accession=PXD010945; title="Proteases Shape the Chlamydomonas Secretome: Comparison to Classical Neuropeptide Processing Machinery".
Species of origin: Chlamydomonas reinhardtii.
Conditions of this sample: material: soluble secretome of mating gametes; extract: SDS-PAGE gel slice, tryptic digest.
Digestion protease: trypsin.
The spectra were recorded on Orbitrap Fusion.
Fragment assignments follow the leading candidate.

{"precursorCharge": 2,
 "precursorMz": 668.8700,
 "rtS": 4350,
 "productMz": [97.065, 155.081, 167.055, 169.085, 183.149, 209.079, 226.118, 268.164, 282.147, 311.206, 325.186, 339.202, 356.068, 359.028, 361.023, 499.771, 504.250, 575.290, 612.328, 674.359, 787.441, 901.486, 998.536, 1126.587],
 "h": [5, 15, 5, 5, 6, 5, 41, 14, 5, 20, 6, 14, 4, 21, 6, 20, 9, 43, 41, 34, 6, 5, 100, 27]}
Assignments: 504.250 y6, 575.290 y7, 674.359 y8, 787.441 y9, 901.486 y10, 998.536 y11, 499.771 y11 2+, 1126.587 y13, 612.328 y14 2+, 268.164 b3, 339.202 b4, 183.149 a2, 311.206 a4, 155.081 int PG, 226.118 int PGA, 325.186 int PNL
Likeliest peptide: IPGAPNLVAASGGGR
Probability: 0.99
Alternative assignments: none
PTMs: none
Formula: C57H97N19O18
Matched intensity: 88%
From protein: Uncharacterized protein (CHLRE_17g712300v5, A0A2K3CPR2)
Position in protein: 448-462
Neutral mass: 1335.725 Da
Stretches of unproven order: A10-R15